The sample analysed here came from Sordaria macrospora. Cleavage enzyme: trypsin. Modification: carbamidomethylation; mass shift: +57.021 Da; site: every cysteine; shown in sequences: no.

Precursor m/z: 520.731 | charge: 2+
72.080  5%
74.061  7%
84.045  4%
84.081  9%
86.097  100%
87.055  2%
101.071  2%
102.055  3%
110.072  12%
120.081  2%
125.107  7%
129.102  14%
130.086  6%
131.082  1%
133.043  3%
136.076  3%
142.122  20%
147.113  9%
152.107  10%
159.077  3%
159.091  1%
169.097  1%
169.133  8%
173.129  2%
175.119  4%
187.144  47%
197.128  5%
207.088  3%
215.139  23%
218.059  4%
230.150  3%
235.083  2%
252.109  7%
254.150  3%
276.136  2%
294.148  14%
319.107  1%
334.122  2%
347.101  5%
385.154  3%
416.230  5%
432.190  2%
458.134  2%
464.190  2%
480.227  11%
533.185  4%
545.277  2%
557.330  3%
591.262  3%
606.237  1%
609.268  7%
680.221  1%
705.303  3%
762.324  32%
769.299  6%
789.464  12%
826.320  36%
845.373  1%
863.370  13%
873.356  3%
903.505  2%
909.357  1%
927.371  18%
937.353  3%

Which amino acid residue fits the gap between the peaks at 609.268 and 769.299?
The match is cysteine (C) with carbamidomethylation: gap 160.031, residue mass 160.031.

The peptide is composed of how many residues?
Number of residues: 8.

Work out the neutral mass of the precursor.
In daltons, 1039.447, from (m/z − 1.00728) × 2.

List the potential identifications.
1. LTGCEWM(ox)K - almost certain, 99%

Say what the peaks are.
| m/z | ion |
|---|---|
| 147.113 | y1 |
| 294.148 | y2 |
| 480.227 | y3 |
| 609.268 | y4 |
| 769.299 | y5 |
| 385.154 | y5^2+ |
| 826.320 | y6 |
| 927.371 | y7 |
| 464.190 | y7^2+ |
| 215.139 | b2 |
| 432.190 | b4 |
| 129.102 | y1-H2O |
| 130.086 | y1-NH3 |
| 230.150 | y2-CH4SO |
| 276.136 | y2-H2O |
| 416.230 | y3-CH4SO |
| 591.262 | y4-H2O |
| 705.303 | y5-CH4SO |
| 762.324 | y6-CH4SO |
| 863.370 | y7-CH4SO |
| 909.357 | y7-H2O |
| 197.128 | b2-H2O |
| 254.150 | b3-H2O |
| 187.144 | a2 |
| 131.082 | internal TG-CO |
| 159.077 | internal TG |
| 218.059 | internal GC |
| 319.107 | internal TGC |
| 334.122 | internal WM(ox) |
| 347.101 | internal GCE |
| 533.185 | internal GCEW |
| 74.061 | T immonium |
| 84.045 | E-H2O immonium |
| 84.081 | K-NH3 immonium |
| 86.097 | L/I immonium |
| 102.055 | E immonium |
| 133.043 | C(cam) immonium |
| 159.091 | W immonium |